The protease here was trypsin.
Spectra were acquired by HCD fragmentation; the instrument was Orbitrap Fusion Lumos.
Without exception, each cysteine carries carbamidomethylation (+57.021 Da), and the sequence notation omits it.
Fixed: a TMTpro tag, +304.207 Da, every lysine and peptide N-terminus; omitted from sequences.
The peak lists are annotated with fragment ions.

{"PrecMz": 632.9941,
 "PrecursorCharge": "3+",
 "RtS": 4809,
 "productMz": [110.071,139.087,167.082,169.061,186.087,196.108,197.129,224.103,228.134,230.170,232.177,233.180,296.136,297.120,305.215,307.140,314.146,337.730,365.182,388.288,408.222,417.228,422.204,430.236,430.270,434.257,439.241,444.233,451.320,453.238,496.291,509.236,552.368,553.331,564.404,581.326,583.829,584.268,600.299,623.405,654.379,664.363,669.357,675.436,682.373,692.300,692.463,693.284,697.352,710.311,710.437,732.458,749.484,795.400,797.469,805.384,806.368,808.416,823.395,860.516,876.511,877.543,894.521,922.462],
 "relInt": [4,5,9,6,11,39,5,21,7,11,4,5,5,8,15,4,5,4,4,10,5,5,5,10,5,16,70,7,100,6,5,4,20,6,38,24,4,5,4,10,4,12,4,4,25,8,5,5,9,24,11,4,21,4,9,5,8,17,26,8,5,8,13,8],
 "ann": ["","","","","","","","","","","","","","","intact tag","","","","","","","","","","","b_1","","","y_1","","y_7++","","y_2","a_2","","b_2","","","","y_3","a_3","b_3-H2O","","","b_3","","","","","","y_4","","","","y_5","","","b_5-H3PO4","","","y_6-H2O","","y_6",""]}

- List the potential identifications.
  EFTGS[Phospho]PPSSATK (99%)

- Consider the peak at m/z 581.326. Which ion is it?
  mz=581.326; ion=b_2; description=the first 2 residues (EF), charge 1+